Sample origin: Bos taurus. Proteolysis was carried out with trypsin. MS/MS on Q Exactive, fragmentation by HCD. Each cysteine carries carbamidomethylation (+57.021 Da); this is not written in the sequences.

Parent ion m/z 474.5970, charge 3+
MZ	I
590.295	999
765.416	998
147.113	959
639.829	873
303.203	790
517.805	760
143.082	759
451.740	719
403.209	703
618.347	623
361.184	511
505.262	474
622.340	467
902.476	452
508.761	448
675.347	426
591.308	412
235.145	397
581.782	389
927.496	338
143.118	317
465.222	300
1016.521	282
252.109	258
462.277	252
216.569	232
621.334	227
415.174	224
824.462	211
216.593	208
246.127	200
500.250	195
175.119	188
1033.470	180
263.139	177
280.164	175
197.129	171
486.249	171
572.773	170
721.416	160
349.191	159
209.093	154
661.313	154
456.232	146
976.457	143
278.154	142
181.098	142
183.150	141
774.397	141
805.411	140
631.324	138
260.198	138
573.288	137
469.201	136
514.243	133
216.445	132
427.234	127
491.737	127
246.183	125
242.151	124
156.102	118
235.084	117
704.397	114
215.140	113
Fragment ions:
147.11  y1
246.18  y2
824.46  y7
517.81  y9^2
Sequence: NSSVPLAEHLQVK
Match confidence: 90%
Close rivals: none found
Mods: none
Precursor mass error: +1.2 ppm
Matched intensity: 10%
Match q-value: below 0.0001
From protein: Uveal autoantigen with coiled-coil domains and ankyrin repeats protein (UACA, Q8HYY4)
Species: Bos taurus
Measured neutral mass: 1420.769 Da
Looks chimeric with: AAVYNHFISDGVK/3 at m/z 474.24, with b2 143.08, b3 242.15, y3 303.20, y5 505.26, y6 618.35, y7 765.42, y8 902.48, y9 1016.52